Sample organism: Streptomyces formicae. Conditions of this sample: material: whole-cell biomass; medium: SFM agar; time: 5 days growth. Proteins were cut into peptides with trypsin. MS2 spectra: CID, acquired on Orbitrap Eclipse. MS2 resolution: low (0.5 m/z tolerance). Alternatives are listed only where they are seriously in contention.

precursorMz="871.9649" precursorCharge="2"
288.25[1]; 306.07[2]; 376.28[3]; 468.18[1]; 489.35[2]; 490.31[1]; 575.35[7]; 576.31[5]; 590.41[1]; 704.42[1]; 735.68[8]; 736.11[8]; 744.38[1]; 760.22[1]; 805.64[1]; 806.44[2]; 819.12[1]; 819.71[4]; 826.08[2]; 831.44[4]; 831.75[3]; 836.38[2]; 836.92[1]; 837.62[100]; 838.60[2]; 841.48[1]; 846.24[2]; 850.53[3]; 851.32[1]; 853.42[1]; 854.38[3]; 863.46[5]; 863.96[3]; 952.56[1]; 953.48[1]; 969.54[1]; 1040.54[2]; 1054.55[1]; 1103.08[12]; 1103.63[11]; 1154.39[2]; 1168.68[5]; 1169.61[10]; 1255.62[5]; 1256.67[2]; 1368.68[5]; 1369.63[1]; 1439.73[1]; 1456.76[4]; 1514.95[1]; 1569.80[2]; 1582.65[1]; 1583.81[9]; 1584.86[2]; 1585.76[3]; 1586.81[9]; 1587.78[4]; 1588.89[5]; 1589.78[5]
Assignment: (+304.21)-ALTNTFTDSAELR, high
Formula: C69[13C]7H124N18[15N]2O26 | Calculated mass: 1741.9171 Da | Precursor mass error: -1.1 ppm | Explained intensity: 9% | Bond coverage: 5 of 12 | From protein: Putative export associated protein (KY5_1895c, A0A291Q601) | Precursor neutral mass: 1741.915 Da
Interpreted peaks: 575.35 (y5), 1168.68 (b8), 1255.62 (b9), 376.28 (b1), 489.35 (b2), 1256.67 (b9 isotope), 288.25 (y2), 490.31 (b2 isotope)